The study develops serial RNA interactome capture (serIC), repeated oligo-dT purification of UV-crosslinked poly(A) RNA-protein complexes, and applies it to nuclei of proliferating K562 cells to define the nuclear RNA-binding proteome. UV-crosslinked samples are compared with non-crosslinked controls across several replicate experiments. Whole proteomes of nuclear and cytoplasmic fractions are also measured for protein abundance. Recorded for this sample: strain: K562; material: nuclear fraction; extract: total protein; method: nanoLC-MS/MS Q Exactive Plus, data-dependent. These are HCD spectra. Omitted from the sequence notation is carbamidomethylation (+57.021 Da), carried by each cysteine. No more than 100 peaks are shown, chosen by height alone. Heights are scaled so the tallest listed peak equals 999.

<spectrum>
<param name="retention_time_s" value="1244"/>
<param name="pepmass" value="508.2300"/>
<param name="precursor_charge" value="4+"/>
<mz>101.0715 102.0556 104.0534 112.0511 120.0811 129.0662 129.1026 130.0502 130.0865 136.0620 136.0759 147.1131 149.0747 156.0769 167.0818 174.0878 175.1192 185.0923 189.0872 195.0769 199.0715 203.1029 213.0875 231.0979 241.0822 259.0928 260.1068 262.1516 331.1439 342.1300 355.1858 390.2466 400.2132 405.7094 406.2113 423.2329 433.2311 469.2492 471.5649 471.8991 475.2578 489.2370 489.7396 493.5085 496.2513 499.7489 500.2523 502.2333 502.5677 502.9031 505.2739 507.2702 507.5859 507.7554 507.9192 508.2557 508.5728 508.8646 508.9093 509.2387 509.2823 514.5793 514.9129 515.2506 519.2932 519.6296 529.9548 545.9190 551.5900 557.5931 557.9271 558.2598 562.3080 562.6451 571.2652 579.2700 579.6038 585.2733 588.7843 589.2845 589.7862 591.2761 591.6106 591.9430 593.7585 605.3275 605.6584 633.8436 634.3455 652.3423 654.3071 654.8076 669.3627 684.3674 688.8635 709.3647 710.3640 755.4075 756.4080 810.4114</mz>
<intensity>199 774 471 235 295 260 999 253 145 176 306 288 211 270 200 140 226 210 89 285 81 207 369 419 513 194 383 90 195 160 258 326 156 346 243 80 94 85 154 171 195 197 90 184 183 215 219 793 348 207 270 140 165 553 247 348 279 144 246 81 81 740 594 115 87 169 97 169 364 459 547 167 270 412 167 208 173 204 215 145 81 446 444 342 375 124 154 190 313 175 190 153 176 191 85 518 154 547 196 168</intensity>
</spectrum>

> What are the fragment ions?
175.12 is y1; 262.15 is y2; 390.25 is y3; 505.27 is y4; 652.34 is y5; 709.36 is y6; 355.19 is y6++; 810.41 is y7; 405.71 is y7++; 499.75 is y9++; 471.56 is y12+++; 514.58 is y13+++; 557.59 is y14+++; 591.28 is y15+++; 259.09 is b2; 241.08 is b2-H2O; 342.13 is b3-H2O; 102.06 is a1; 231.10 is a2; 120.08 is imm. F; 406.21 is y7++ isotope; 471.90 is y12+++ isotope; 500.25 is y9++ isotope; 514.91 is y13+++ isotope; 515.25 is y13+++ 2nd isotope; 557.93 is y14+++ isotope; 558.26 is y14+++ 2nd isotope; 591.61 is y15+++ isotope; 591.94 is y15+++ 2nd isotope; 710.36 is y6 isotope

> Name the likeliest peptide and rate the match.
EETEEREESTTGFDKSR (very high)